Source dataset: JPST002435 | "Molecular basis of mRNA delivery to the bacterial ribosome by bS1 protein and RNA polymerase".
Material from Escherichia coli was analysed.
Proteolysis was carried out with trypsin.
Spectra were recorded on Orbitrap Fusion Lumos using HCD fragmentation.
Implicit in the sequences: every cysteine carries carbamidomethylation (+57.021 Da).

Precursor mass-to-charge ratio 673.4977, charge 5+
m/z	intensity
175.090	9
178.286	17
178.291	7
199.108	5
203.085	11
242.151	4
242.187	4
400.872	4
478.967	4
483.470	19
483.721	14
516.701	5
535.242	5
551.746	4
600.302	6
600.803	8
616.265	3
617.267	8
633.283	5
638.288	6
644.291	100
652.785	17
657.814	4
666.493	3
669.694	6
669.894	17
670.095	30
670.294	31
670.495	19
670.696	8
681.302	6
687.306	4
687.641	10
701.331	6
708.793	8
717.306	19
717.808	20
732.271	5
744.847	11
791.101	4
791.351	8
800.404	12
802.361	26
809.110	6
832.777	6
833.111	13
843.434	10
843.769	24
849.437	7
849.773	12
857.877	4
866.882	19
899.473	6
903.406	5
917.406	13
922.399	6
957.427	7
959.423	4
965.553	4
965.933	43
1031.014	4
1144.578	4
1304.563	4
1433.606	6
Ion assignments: 175.090 a2+, 199.108 PT internal, 203.085 b2+, 535.242 y14+++, 600.302 y10++, 600.803 y10++ isotope, 617.267 b10++, 644.291 y17+++, 652.785 b11++, 657.814 y11++, 669.894 precursor-H2O^5, 670.095 precursor-NH3^5, 670.294 precursor-NH3^5 isotope, 670.495 precursor-NH3^5 2nd isotope, 670.696 precursor-NH3^5 3rd isotope, 687.306 y18+++, 687.641 y18+++ isotope, 701.331 y12++, 708.793 b12-NH3++, 717.306 b12++, 717.808 b12++ isotope, 744.847 y13++, 800.404 y7+, 802.361 y14++, 857.877 y15-H2O++, 866.882 y15++, 899.473 y8+, 903.406 b7+, 917.406 y16++, 957.427 y17-NH3++, 965.933 y17++, 1304.563 b11+, 1433.606 b12+
Candidate sequences:
* MAE[Methyl]ENKWTDNAEPTEDSSDYHVTTSQHAR [40%]
* MAEE[Methyl]NKWTDNAEPTEDSSDYHVTTSQHAR [40%]
* MAEENK[Methyl]WTDNAEPTEDSSDYHVTTSQHAR [5%]
Protein: Translation initiation factor IF-2 (infB, P0A706) | Residues: 209-237 | Measured neutral mass: 3362.452 Da